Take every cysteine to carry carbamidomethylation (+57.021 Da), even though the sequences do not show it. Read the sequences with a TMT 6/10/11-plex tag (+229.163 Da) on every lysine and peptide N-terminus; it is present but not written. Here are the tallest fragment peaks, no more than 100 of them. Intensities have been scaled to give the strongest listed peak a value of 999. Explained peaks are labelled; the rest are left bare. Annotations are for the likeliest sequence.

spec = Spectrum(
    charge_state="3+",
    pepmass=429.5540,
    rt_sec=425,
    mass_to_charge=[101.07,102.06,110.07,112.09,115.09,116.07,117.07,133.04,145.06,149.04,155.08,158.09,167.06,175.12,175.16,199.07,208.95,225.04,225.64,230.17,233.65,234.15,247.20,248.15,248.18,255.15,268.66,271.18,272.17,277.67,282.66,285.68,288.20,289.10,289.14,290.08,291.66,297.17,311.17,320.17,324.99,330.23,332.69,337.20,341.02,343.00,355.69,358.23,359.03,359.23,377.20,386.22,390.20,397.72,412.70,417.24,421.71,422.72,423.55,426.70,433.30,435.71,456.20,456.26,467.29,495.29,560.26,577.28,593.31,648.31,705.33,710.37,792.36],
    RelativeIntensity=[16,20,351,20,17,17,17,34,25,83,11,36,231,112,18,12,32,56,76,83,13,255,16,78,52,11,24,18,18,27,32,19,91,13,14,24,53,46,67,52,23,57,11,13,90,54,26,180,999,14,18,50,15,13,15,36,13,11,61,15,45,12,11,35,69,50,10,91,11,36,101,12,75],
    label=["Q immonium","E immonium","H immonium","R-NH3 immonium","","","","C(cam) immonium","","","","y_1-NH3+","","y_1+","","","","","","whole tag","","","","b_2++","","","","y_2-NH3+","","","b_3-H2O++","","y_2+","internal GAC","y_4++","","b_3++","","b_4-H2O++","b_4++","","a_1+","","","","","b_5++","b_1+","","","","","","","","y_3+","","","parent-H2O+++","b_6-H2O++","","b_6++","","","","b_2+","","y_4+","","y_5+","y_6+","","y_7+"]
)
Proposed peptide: QHSGACELR, probability 99%
PTMs: only the fixed ones | Elemental formula: C49[13C]4H88N17[15N]O17S | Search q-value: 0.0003 | Protein's organism: Gallus gallus | Order taken from the database: none

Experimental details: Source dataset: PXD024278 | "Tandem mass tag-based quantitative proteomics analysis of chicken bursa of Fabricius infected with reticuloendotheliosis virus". Species: Gallus gallus. The digest was prepared with trypsin. Acquisition: HCD on Q Exactive Plus.